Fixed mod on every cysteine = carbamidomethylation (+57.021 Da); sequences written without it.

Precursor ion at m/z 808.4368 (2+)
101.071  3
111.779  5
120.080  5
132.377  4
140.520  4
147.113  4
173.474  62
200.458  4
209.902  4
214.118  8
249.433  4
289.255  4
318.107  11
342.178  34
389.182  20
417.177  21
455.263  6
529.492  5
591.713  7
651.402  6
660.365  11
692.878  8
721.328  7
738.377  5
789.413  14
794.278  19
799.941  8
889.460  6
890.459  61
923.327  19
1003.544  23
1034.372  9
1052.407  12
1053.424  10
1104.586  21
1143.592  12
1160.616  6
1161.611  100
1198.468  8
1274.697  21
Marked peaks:
1161.611  y11
890.459  y8
342.178  b3
1003.544  y9
1274.697  y12
1104.586  y10
789.413  y7
1143.592  y11-H2O
660.365  y6
692.878  y13-H2O^2
214.118  b2
455.263  b4
101.071  Imm-Q
Interpretation: VNQIGTITESLN(deam)AVR
Assignment confidence: fairly confident
Modified residues: deamidation on N12
Mass error: +0.8 ppm
Precursor neutral mass: 1614.859 Da
Order not fixed by the main ion series: V1-N2, S10-R15

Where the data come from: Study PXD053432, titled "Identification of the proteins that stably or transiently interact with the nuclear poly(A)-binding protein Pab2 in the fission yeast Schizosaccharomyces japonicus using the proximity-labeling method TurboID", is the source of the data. Sample from Schizosaccharomyces japonicus. Recorded for this sample: material: vegetative cells; genotype: Pab2-TurboID fusion; treatment: bait: Pab2-TurboID proximity labeling; extract: streptavidin enrichment of biotinylated proteins. Protease used: trypsin. The fragmentation method was HCD, and the measurements were made on Orbitrap Fusion.